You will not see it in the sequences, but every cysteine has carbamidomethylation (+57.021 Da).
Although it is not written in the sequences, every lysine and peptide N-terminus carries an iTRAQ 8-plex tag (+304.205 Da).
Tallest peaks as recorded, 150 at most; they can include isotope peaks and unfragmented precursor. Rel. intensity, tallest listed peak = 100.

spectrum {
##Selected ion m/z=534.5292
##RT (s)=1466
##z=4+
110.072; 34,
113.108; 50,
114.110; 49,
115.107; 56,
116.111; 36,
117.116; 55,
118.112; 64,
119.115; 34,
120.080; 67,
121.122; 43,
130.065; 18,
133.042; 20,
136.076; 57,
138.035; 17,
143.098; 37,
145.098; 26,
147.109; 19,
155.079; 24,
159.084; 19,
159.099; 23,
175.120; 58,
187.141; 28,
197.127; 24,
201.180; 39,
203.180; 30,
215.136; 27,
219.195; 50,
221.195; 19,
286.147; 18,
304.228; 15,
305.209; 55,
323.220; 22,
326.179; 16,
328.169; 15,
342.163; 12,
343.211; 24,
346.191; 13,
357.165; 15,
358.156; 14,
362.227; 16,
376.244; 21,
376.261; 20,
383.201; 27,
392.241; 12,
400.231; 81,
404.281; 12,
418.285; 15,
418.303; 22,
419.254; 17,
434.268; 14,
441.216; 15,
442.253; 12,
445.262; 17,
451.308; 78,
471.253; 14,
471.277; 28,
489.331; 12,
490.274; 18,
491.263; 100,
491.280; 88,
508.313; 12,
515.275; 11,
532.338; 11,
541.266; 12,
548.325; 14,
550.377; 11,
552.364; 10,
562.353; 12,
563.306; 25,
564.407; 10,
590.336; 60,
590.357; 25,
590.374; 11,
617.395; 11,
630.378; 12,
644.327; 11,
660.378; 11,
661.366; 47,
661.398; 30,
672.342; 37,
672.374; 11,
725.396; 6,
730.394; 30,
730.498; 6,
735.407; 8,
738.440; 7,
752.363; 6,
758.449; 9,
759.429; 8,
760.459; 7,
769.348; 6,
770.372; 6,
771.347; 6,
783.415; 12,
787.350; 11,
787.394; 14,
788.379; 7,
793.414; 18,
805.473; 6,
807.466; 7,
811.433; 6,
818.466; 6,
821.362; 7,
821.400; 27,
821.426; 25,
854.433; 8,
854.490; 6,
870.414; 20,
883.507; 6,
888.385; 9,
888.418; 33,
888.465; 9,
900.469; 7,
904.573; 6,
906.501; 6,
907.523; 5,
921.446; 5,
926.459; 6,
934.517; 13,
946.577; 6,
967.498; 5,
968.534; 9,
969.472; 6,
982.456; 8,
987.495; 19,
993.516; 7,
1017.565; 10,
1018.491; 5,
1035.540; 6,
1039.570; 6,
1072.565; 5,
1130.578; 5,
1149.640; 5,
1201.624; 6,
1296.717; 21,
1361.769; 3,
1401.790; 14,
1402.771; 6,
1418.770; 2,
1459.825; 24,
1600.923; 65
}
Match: ADVACLTIVTDGGSAGPAR (confident, 99%)
Precursor error: -5.5 ppm; Matched intensity: 35%; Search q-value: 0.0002; From protein: Peptidase A1 domain-containing protein (Ahy_A06g028668, A0A445CRD5); Taxon: Arachis hypogaea; Observed mass: 2134.088 Da; Order not fixed by the main ion series: A4-C5, T10-D11, G12-S14, P17-A18
Peak assignments:
* 175.120 = y1
* 343.211 = y3
* 400.231 = y4
* 471.277 = y5
* 672.342 = y8
* 888.418 = y10
* 987.495 = y11
* 1201.624 = y13
* 376.244 = b1
* 491.280 = b2
* 590.336 = b3
* 821.400 = b5
* 1035.540 = b7
* 326.179 = y3-NH3
* 383.201 = y4-NH3
* 541.266 = y6-NH3
* 769.348 = y9-H2O
* 870.414 = y10-H2O
* 969.472 = y11-H2O
* 1296.717 = y14-H2O
* 562.353 = a3
* 793.414 = a5
* 133.042 = C(cam) immonium
* 113.108 = tag reporter
* 114.110 = tag reporter
* 115.107 = tag reporter
* 116.111 = tag reporter
* 117.116 = tag reporter
* 118.112 = tag reporter
* 119.115 = tag reporter
* 121.122 = tag reporter

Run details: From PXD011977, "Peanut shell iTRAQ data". The biological source of the sample is Arachis hypogaea. The sample: run type: fraction series; material: shell; extract: high-pH reversed-phase peptide fraction; itraq channels: mixed treatment conditions. Digested with trypsin. Acquisition was done on TripleTOF 5600.